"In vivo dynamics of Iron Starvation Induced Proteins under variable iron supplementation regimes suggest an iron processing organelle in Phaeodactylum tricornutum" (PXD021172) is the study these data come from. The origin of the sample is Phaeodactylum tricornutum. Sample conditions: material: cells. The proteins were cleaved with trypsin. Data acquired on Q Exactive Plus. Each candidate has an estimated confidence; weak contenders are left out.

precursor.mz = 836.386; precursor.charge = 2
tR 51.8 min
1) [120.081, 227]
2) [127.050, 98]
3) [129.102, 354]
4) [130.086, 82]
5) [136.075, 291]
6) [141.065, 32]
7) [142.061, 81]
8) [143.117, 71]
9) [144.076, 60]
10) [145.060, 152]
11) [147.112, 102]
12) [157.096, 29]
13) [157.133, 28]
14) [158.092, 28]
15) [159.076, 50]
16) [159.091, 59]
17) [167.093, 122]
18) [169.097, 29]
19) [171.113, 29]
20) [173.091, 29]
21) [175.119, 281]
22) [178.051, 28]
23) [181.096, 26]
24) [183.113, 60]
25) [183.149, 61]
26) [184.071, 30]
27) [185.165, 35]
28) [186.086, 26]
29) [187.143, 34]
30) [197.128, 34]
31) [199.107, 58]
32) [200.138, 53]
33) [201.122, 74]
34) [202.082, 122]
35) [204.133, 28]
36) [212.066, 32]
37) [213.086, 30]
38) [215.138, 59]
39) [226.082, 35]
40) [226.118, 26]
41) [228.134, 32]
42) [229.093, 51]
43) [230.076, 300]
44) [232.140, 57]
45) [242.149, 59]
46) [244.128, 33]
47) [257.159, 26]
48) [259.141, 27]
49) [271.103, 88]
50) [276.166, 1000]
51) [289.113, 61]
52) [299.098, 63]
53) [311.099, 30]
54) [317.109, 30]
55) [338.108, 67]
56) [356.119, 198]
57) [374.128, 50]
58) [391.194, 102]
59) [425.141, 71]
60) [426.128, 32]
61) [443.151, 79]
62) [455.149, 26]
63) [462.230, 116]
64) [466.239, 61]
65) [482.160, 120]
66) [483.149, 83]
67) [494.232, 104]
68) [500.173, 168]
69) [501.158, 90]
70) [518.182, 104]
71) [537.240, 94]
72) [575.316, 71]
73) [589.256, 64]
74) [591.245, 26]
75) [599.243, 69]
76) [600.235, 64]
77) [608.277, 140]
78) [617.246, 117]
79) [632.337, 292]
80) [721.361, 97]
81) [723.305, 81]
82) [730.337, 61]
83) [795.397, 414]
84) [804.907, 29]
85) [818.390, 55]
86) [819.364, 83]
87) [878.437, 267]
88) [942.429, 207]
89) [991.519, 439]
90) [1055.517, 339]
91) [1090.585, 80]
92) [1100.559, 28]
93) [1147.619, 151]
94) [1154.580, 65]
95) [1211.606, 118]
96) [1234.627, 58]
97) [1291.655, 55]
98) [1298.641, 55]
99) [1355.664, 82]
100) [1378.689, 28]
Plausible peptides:
1) D[Carbamidomethyl]GSGSGVLM[Oxidation]YGLADTR | 40%
2) [Carbamidomethyl]-DGSGSGVLM[Oxidation]YGLADTR | 30%
Localization is not certain.
Marked peaks, assuming the first: y1 +R 175.119; y2 +T 276.166; y3 +D 391.194; y4 +A 462.230; y5 +L 575.316; y6 +G 632.337; y7 +Y 795.397; y8 +M[Oxidation] 942.429; y9 +L 1055.517; y10 +V 1154.580; y11 +G 1211.606; y12 +S 1298.641; y13 +G 1355.664; b2 +D[Carbamidomethyl]G 230.076; b3 +S 317.109; b4 +G 374.128; b6 +SG 518.182; b7 +V 617.246; b8 +L 730.337; y1-NH3 158.092; y2-NH3 259.141; y8-CH4SO 878.437; y9-CH4SO 991.519; y10-CH4SO 1090.585; y13-CH4SO 1291.655; y14-CH4SO 1378.689; b2-H2O 212.066; b3-H2O 299.098; b4-H2O 356.119; b5-H2O 443.151; b6-H2O 500.173; b7-H2O 599.243; a1 145.060; a2 202.082; a3 289.113; a7 589.256; int. GV-CO 129.102; int. GL-CO 143.117; int. GV 157.096; int. GL 171.113; int. SGV-H2O 226.118; int. GLA 242.149; int. SGV 244.128; immonium Y 136.075